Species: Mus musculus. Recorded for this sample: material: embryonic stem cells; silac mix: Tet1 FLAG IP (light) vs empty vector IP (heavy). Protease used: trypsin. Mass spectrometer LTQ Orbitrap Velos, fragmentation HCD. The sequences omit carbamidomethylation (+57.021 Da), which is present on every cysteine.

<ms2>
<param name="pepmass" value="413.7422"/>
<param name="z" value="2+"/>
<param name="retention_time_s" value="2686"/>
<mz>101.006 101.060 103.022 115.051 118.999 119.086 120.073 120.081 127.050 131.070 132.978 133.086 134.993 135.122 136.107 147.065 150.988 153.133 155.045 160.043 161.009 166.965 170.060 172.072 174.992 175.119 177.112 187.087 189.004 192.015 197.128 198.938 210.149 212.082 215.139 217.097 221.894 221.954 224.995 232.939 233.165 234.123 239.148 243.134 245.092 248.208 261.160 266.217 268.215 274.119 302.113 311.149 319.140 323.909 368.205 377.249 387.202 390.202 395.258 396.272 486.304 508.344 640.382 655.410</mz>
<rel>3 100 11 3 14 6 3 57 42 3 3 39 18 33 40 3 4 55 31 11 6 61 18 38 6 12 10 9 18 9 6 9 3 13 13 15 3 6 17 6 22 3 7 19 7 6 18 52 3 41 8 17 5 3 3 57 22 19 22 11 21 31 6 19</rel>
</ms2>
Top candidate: GNFLEIK[+6.0201] (very strong)
Molecular formula: C32[13C]6H61N9O11 | Theoretical neutral mass: 825.4692 Da | Mass error: +0.8 ppm | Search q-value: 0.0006 | Protein match: Chromodomain-helicase-DNA-binding protein 4 (Chd4, Q6PDQ2) | Protein positions: 1775-1781 | Taxon: Mus musculus | Precursor neutral mass: 825.470 Da | Residues whose order the peaks leave open: G1-N2
Peak assignments: y1 at 153.133, y2 at 266.217, y3 at 395.258, y4 at 508.344, y5 at 655.410, b2 at 172.072, b3 at 319.140, y1-H2O at 135.122, y1-NH3 at 136.107, y2-H2O at 248.208, y3-H2O at 377.249, b2-NH3 at 155.045, b3-NH3 at 302.113, int FLE at 390.202, immonium F at 120.081